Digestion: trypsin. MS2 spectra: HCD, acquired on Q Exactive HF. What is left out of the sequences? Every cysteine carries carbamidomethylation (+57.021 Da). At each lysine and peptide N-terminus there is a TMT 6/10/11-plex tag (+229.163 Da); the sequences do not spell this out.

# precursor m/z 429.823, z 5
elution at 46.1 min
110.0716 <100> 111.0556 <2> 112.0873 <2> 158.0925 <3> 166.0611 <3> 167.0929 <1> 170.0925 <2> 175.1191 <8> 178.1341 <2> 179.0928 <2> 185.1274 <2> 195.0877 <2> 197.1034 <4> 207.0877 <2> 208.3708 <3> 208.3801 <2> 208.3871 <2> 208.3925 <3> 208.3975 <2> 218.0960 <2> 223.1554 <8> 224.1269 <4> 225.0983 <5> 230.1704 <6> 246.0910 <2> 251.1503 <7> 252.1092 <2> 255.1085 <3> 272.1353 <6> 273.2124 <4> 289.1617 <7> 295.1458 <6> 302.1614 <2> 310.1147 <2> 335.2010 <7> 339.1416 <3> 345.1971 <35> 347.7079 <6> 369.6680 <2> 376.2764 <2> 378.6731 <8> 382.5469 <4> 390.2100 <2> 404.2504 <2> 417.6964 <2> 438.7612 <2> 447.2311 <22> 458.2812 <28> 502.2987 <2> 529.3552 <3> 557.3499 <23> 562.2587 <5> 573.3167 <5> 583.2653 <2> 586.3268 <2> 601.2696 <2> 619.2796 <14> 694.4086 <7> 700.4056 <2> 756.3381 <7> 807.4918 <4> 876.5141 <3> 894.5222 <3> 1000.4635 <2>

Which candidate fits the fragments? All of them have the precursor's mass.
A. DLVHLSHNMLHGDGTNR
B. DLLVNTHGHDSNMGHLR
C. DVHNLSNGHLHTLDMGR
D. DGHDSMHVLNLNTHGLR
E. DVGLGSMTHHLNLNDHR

A, namely DLVHLSHNMLHGDGTNR. Matched b and y ions by option: 19 for A, 5 for B, 2 for C, 2 for D and 2 for E.

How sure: 99%
Peak annotations:
m/z 110.07: imm H
m/z 112.09: imm R-NH3
m/z 158.09: y1-NH3
m/z 167.09: int(HG-CO)
m/z 175.12: y1
m/z 195.09: int(HG)
m/z 197.10: int(SH-CO)
m/z 207.09: int(SH-H2O)
m/z 218.10: int(NM-CO)
m/z 223.16: int(HL-CO)
m/z 225.10: int(SH)
m/z 230.17: intact tag
m/z 246.09: int(NM)
m/z 251.15: int(HL)
m/z 252.11: int(HN)
m/z 272.14: y2-NH3
m/z 289.16: y2
m/z 310.11: int(HGD)
m/z 339.14: int(SHN)
m/z 345.20: b1
m/z 347.71: b4²⁺
m/z 369.67: y7-H2O²⁺
m/z 378.67: y7²⁺
m/z 382.55: b8³⁺
m/z 390.21: y3
m/z 404.25: b5²⁺
m/z 438.76: b6-H2O²⁺
m/z 447.23: y4
m/z 458.28: b2
m/z 529.36: a3
m/z 557.35: b3
m/z 562.26: y5
m/z 573.32: b8²⁺
m/z 601.27: y6-H2O
m/z 619.28: y6
m/z 694.41: b4
m/z 756.34: y7
m/z 807.49: b5
m/z 876.51: b6-H2O
m/z 894.52: b6
m/z 1000.46: y9